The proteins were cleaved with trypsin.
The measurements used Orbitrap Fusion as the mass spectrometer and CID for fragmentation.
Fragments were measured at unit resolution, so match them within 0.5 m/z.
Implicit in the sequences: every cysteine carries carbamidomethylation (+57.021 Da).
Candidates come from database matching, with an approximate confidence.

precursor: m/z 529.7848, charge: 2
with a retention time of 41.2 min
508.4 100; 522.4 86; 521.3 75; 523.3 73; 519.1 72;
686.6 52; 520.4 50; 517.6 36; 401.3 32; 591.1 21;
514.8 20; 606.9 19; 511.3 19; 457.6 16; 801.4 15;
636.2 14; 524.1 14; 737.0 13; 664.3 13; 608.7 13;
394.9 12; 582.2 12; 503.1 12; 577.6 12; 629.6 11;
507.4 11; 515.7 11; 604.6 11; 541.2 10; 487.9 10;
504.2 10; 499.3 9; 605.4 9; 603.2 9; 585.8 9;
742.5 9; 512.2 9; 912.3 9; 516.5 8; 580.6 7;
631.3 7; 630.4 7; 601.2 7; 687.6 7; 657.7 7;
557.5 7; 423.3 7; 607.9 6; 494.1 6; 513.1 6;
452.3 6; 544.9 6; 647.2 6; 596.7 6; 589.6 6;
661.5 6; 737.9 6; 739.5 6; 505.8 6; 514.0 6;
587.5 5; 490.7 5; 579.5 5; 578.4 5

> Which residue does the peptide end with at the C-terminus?
That is lysine (K).

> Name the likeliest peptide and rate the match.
{"[Carbamyl]-TLHQIFEK": 0.85}

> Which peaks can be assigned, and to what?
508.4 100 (unknown); 522.4 86 (unknown); 521.3 75 (unknown); 523.3 73 (unknown); 519.1 72 (unknown);
686.6 52 (unknown); 520.4 50 (precursor-H2O 2+); 517.6 36 (unknown); 401.3 32 (y6 2+); 591.1 21 (unknown);
514.8 20 (unknown); 606.9 19 (unknown); 511.3 19 (unknown); 457.6 16 (y7 2+); 801.4 15 (y6);
636.2 14 (b5); 524.1 14 (unknown); 737.0 13 (unknown); 664.3 13 (y5); 608.7 13 (unknown);
394.9 12 (b3); 582.2 12 (unknown); 503.1 12 (unknown); 577.6 12 (unknown); 629.6 11 (unknown);
507.4 11 (unknown); 515.7 11 (unknown); 604.6 11 (unknown); 541.2 10 (unknown); 487.9 10 (unknown);
504.2 10 (unknown); 499.3 9 (unknown); 605.4 9 (unknown); 603.2 9 (unknown); 585.8 9 (unknown);
742.5 9 (unknown); 512.2 9 (unknown); 912.3 9 (b7); 516.5 8 (unknown); 580.6 7 (unknown);
631.3 7 (unknown); 630.4 7 (unknown); 601.2 7 (unknown); 687.6 7 (unknown); 657.7 7 (unknown);
557.5 7 (unknown); 423.3 7 (y3); 607.9 6 (unknown); 494.1 6 (unknown); 513.1 6 (unknown);
452.3 6 (unknown); 544.9 6 (unknown); 647.2 6 (y5-NH3); 596.7 6 (unknown); 589.6 6 (unknown);
661.5 6 (unknown); 737.9 6 (unknown); 739.5 6 (unknown); 505.8 6 (unknown); 514.0 6 (unknown);
587.5 5 (unknown); 490.7 5 (unknown); 579.5 5 (unknown); 578.4 5 (unknown)

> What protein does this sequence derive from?
Kinesin-like protein KIF11 (KIF11, P52732), residues 139 to 146.

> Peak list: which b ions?
b3, b5 and b7.

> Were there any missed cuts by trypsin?
Missed sites: 0.